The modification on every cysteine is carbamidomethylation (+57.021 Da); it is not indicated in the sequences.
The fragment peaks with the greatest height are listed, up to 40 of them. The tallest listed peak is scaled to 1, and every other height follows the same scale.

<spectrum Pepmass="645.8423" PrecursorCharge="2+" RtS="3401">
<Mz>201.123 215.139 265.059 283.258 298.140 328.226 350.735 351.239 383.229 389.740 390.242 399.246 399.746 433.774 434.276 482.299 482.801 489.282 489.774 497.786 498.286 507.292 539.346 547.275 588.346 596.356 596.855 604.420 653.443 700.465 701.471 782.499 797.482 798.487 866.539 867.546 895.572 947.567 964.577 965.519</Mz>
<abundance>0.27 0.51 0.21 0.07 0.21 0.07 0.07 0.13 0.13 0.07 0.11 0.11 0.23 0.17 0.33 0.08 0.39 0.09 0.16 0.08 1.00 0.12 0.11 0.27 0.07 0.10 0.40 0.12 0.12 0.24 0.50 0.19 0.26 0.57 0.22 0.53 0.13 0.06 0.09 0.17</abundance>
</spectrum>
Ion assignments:
m/z 283.26: y2 +K(+4.03)K(+4.03)
m/z 653.44: y5 +EIQ
m/z 782.50: y6 +E
m/z 895.57: y7 +L
m/z 383.23: y6-17^2+
m/z 964.58: y8-98
m/z 482.80: y8-98^2+
m/z 539.35: y9-98^2+
m/z 298.14: b3-98
m/z 201.12: a2
m/z 596.86: parent-98^2+
Assignment: DLS(+79.97)LEEIQK(+4.03)K(+4.03), probability 0.99
Chemical formula: C52H84[2H]8N13O22P | Calculated mass: 1289.6720 Da | Cleavages seen: 4 of 9 | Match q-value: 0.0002

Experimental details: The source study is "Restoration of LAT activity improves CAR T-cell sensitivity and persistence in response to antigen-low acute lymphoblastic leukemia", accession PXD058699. Organism of origin: Homo sapiens. Sample conditions: strain: Jurkat (CD22BBz CAR clone) co-incubated with NALM6; material: cells; time: 15 min co-incubation; extract: phosphopeptides (TiO2 and Fe-NTA enrichment); fraction: high pH fraction 5. Protein cleavage by trypsin. MS instrument: Q Exactive HF-X | fragmentation: HCD.